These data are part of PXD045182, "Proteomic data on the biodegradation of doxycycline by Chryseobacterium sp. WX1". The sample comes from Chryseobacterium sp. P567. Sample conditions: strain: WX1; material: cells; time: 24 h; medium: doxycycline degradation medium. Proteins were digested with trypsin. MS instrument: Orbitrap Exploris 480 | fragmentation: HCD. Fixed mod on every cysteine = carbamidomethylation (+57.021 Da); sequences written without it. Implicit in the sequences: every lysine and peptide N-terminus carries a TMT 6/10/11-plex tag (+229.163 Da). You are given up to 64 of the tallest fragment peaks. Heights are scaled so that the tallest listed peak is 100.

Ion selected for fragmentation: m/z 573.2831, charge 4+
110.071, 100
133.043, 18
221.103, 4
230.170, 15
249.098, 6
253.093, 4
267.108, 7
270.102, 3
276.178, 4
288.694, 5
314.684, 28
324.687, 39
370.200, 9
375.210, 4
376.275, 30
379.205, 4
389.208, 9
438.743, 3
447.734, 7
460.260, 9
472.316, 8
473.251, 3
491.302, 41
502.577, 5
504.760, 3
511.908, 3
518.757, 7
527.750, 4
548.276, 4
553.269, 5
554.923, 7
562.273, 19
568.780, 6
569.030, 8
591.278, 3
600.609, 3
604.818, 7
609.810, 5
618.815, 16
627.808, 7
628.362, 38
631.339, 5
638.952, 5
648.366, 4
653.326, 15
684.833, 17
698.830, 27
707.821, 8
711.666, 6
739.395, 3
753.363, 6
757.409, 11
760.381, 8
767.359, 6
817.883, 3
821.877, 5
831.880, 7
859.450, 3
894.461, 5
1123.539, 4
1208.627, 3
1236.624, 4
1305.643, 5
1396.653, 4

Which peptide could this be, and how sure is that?
RFDEVCSLCHEHDK
Match confidence: 0.99

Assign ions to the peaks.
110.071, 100 Imm-H
133.043, 18 Imm-C(cam)
221.103, 4 unassigned
230.170, 15 intact tag
249.098, 6 internal-HE-H2O
253.093, 4 internal-HD
267.108, 7 internal-HE
270.102, 3 unassigned
276.178, 4 unassigned
288.694, 5 unassigned
314.684, 28 y3^2
324.687, 39 b3^2
370.200, 9 y4-H2O^2
375.210, 4 unassigned
376.275, 30 y1
379.205, 4 y4^2
389.208, 9 b4^2
438.743, 3 b5^2
447.734, 7 y5^2
460.260, 9 unassigned
472.316, 8 unassigned
473.251, 3 unassigned
491.302, 41 y2
502.577, 5 unassigned
504.760, 3 unassigned
511.908, 3 b10^3
518.757, 7 b6^2
527.750, 4 y6^2
548.276, 4 unassigned
553.269, 5 b7-H2O^2
554.923, 7 b11^3
562.273, 19 b7^2
568.780, 6 precursor-H2O^4
569.030, 8 precursor-NH3^4
591.278, 3 unassigned
600.609, 3 b12^3
604.818, 7 unassigned
609.810, 5 b8-H2O^2
618.815, 16 b8^2
627.808, 7 y8^2
628.362, 38 y3
631.339, 5 b3-NH3
638.952, 5 b13^3
648.366, 4 b3
653.326, 15 unassigned
684.833, 17 unassigned
698.830, 27 b9^2
707.821, 8 y9^2
711.666, 6 unassigned
739.395, 3 y4-H2O
753.363, 6 unassigned
757.409, 11 y4
760.381, 8 b4-NH3
767.359, 6 b10^2
817.883, 3 unassigned
821.877, 5 y11^2
831.880, 7 b11^2
859.450, 3 b5-NH3
894.461, 5 y5
1123.539, 4 b7
1208.627, 3 a8
1236.624, 4 b8
1305.643, 5 unassigned
1396.653, 4 b9